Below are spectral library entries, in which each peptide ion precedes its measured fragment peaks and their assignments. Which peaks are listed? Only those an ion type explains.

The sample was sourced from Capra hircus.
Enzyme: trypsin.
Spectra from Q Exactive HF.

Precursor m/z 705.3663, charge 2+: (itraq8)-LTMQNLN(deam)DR
(101.071 0.077) Imm-Q
(104.053 0.098) Imm-M
(112.087 0.116) Imm-R-NH3
(158.093 0.110) y1-NH3
(175.119 0.918) y1
(243.109 0.068) QN internal
(260.107 0.060) MQ internal
(273.120 0.114) y2-NH3
(290.146 1.000) y2
(361.156 0.035) TMQ internal
(388.147 0.064) y3-NH3
(390.299 0.089) a1
(405.174 0.076) y3
(418.292 0.346) b1
(475.195 0.033) TMQN internal
(501.240 0.031) y4-NH3
(501.330 0.098) b2-H2O
(518.259 0.039) y4
(519.341 0.112) b2
(615.271 0.078) y5-NH3
(650.380 0.077) b3
(743.337 0.064) y6-NH3
(760.359 0.075) y6
(778.439 0.065) b4
(891.400 0.154) y7
(892.476 0.061) b5
(974.451 0.034) y8-H2O
(992.446 0.357) y8
(1120.585 0.035) b7
Confidence: very likely, 90%
Alternative assignments: (itraq8)-ITMQNLN(deam)DR - long shot, 5%

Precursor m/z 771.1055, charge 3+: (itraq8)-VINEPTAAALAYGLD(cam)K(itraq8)
(102.055 0.085) Imm-E
(136.076 0.348) Imm-Y
(143.082 0.058) AA internal
(157.134 0.077) AL-CO internal
(171.113 0.100) GL internal
(181.097 0.287) PT-H2O internal
(185.129 0.080) AL internal
(199.107 0.102) PT internal
(221.093 0.056) YG internal
(244.093 0.066) NE internal
(252.134 0.157) PTA-H2O internal
(270.145 0.070) PTA internal
(292.130 0.072) AYG internal
(404.277 0.519) b1
(451.314 0.097) y1
(517.361 0.304) b2
(606.334 0.051) y2-NH3
(623.363 0.675) y2
(631.404 0.260) b3
(736.451 0.270) y3
(760.446 1.000) b4
(793.468 0.848) y4
(940.536 0.229) b6-H2O
(956.531 0.528) y5
(1027.566 0.262) y6
(1029.582 0.213) b7
(1100.622 0.189) b8
(1140.650 0.084) y7
(1171.659 0.307) b9
(1211.683 0.050) y8
Confidence: very likely, 90%

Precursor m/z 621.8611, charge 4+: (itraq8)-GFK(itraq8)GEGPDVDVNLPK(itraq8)
(102.055 0.087) Imm-E
(270.108 0.094) GPD internal
(274.688 0.497) y2++
(305.209 0.253) tag ion
(362.231 0.123) b1
(451.315 0.559) y1
(471.304 0.177) b3++
(499.812 0.082) b4++
(509.303 0.078) b2
(548.368 1.000) y2
(564.334 0.251) b5++
(564.836 0.270) b5++ M+1
(592.845 0.159) b6++
(698.885 0.342) b8++
(699.387 0.569) b8++ M+1
(805.932 0.379) b10++
Confidence: near certain, 99%

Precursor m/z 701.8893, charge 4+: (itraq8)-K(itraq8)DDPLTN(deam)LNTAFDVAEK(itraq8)
(173.092 0.064) TA internal
(198.087 0.113) NT-H2O internal
(216.098 0.102) NT internal
(263.103 0.129) FD internal
(305.211 0.087) tag ion
(426.771 0.229) b2++
(451.312 0.386) y1
(484.283 0.990) b3++
(532.812 0.099) b4++
(580.349 0.266) y2
(589.350 0.172) b5++
(630.876 0.117) b6-H2O++
(639.881 0.060) b6++
(651.391 0.371) y3
(688.378 0.067) b7-H2O++
(697.389 1.000) b7++
(750.458 0.149) y4
(753.927 0.201) b8++
(810.958 0.252) b9++
(852.484 0.112) b10-H2O++
(852.976 0.128) b10-NH3++
(865.487 0.105) y5
(967.563 0.326) b3
Confidence: near certain, 98%

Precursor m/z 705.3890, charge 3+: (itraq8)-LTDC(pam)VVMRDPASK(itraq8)
(390.298 0.221) a1
(402.234 0.269) y5-H2O++
(418.292 1.000) b1
(451.315 0.312) y1
(519.339 0.150) b2
(538.345 0.352) y2
(609.381 0.150) y3
(634.367 0.829) b3
(740.898 0.431) y10++
(780.422 0.172) a4
(808.413 0.408) b4
(848.937 0.237) y12++
(907.484 0.428) b5
(1006.553 0.297) b6
(1408.712 0.221) b9
(1505.746 0.497) b10
(1663.859 0.225) b12
Confidence: very likely, 90%